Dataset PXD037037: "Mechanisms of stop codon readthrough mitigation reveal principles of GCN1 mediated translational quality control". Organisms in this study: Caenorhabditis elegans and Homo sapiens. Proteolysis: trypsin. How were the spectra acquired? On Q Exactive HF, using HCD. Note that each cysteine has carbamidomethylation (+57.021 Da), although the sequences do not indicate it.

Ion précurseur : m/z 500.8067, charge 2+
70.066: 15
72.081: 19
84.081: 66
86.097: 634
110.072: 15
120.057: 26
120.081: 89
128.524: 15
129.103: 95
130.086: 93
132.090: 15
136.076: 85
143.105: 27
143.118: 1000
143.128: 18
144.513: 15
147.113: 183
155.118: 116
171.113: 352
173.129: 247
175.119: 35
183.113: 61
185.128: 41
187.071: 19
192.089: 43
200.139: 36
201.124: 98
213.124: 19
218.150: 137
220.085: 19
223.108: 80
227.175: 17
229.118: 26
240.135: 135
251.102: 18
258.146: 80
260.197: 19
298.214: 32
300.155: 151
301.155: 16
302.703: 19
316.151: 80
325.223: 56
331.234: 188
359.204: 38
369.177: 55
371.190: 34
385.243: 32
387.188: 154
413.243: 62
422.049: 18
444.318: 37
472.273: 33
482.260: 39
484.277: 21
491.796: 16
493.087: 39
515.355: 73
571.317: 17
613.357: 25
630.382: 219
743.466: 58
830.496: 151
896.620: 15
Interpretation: GLSLDAILAK
Reliability: 99%
Modified residues: none; Elemental formula: C45H81N11O14; Explained intensity: 74%; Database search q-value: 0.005; Source protein: Large ribosomal subunit protein eL24 (rpl-24, O01868); Residues: 87-96; Precursor neutral mass: 999.599 Da; Specificity: one end was not made by the enzyme
Marked peaks: 147.11 is y1 | 218.15 is y2 | 331.23 is y3 | 444.32 is y4 | 515.36 is y5 | 630.38 is y6 | 743.47 is y7 | 830.50 is y8 | 171.11 is b2 | 258.15 is b3 | 129.10 is y1-H2O | 130.09 is y1-NH3 | 200.14 is y2-H2O | 201.12 is y2-NH3 | 613.36 is y6-NH3 | 240.14 is b3-H2O | 143.12 is a2 | 491.80 is precursor-H2O++ | 185.13 is internal AI | 187.07 is internal DA | 227.18 is internal IL | 229.12 is internal LD | 298.21 is internal AIL | 300.16 is internal LDA | 316.15 is internal SLD | 387.19 is internal SLDA | 84.08 is immonium K-NH3 | 86.10 is immonium L/I